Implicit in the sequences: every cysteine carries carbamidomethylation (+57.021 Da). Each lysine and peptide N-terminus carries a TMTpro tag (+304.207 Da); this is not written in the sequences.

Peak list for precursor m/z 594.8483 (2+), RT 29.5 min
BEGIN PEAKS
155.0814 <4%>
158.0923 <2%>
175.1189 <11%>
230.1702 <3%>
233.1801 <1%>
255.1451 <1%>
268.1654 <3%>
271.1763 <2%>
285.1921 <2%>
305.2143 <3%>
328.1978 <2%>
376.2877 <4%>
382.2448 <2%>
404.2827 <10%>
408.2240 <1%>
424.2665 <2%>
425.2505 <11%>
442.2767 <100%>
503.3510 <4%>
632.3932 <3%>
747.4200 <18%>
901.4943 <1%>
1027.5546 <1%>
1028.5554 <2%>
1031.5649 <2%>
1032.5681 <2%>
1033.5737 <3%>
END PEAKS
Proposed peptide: VVEDPGIR (confidence 99%)
PTMs: only the fixed ones
Calculated monoisotopic mass: 1187.6835 Da
Explained intensity: 91%
Measured neutral mass: 1187.682 Da
Stretches of unproven order: P5-G6
Peak assignments: 442.2767 y4 | 747.4200 b4 | 425.2505 y4-NH3 | 175.1189 y1 | 404.2827 b1 | 376.2877 a1 | 155.0814 int PG | 503.3510 b2 | 305.2143 intact tag | 268.1654 int PGI | 632.3932 b3 | 328.1978 y3-NH3 | 424.2665 y4-H2O | 271.1763 y2-NH3 | 158.0923 y1-NH3 | 901.4943 b6

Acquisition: Taxon: Rattus norvegicus. Proteins were cut into peptides with trypsin. The mass spectrometer used was Orbitrap Fusion, with HCD as the fragmentation method.